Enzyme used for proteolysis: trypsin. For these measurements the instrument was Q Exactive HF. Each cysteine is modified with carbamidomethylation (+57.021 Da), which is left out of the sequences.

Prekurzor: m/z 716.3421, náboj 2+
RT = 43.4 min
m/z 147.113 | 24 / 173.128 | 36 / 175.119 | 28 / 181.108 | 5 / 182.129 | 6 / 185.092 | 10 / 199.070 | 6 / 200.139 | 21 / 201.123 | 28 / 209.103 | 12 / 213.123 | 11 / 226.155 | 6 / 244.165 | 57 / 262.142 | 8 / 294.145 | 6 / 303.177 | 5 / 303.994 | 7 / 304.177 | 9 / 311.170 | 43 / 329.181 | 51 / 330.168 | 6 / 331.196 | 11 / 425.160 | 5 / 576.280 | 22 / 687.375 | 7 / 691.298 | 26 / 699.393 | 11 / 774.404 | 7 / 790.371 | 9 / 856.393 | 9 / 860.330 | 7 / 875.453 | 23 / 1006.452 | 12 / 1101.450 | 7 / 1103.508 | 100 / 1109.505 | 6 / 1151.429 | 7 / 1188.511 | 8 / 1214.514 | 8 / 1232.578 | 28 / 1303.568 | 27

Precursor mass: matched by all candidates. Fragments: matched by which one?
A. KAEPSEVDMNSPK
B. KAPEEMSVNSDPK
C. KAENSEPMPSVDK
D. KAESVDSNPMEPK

It's A: KAEPSEVDMNSPK. Compare the matched b and y ions: 13 for A, 7 for B, 6 for C and 7 for D.

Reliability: 0.99
Peak annotations: 147.113: y1; 182.129: b2-H2O; 185.092: int. PS; 200.139: b2; 226.155: y2-H2O; 244.165: y2; 311.170: b3-H2O; 329.181: b3; 331.196: y3; 576.280: y5; 691.298: y6; 790.371: y7; 856.393: b8; 1006.452: y9; 1103.508: y10; 1188.511: b11; 1214.514: y11-H2O; 1303.568: y12